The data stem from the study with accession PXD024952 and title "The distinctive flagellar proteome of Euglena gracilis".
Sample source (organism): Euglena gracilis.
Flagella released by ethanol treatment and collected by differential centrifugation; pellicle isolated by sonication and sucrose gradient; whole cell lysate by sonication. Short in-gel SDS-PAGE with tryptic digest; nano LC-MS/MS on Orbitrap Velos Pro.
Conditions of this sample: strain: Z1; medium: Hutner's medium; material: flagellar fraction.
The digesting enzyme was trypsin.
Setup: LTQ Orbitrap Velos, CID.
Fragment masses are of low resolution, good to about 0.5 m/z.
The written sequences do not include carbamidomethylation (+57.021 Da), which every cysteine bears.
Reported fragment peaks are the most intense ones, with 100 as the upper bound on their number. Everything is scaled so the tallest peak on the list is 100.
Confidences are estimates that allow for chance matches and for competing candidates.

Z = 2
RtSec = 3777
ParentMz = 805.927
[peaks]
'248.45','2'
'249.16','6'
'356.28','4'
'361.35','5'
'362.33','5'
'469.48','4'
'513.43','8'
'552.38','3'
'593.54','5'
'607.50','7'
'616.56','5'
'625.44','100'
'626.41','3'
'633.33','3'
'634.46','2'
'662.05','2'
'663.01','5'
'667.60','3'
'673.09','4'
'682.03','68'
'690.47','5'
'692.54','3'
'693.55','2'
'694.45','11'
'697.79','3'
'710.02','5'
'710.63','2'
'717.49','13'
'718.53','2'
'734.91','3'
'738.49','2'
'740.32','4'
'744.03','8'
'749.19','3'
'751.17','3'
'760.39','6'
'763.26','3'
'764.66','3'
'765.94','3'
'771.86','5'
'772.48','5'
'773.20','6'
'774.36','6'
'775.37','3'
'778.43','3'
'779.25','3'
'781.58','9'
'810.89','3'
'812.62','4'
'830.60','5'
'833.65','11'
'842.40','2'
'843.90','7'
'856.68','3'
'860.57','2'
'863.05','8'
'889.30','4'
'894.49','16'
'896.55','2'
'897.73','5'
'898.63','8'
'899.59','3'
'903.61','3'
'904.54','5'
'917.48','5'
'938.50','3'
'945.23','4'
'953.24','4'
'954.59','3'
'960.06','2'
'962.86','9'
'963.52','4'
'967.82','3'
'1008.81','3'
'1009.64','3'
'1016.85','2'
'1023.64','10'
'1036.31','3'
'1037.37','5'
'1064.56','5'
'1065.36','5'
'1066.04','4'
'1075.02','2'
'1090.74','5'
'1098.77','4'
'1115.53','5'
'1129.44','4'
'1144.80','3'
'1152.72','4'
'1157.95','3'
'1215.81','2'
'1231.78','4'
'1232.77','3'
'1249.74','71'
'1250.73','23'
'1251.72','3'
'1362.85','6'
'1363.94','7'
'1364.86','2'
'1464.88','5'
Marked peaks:
  361.35 y3 +LTK
  607.50 y5 +M[+15.9949]V
  694.45 y6 +S
  781.58 y7 +S
  894.49 y8 +I
  1023.64 y9 +E
  1152.72 y10 +E
  1249.74 y11 +P
  625.44 y11^2
  1362.85 y12 +L
  682.03 y12^2
  249.16 b2 +TF
  362.33 b3 +L
  717.49 b6 +PEE
  830.60 b7 +I
  917.48 b8 +S
  1250.73 b11 +SM[+15.9949]V
  1363.94 b12 +L
  1464.88 b13 +T
  1231.78 y11-18
  812.62 b7-18
  718.53 b6 isotope
  1251.72 b11 isotope
  1364.86 b12 isotope
Interpretation: TFLPEEISSM[+15.9949]VLTK (0.99)
PTMs: oxidation on M10
Calculated monoisotopic mass: 1609.8273 Da
Explained intensity: 56%
Backbone bonds with an ion: 11 of 13
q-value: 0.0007
Precursor neutral mass: 1609.839 Da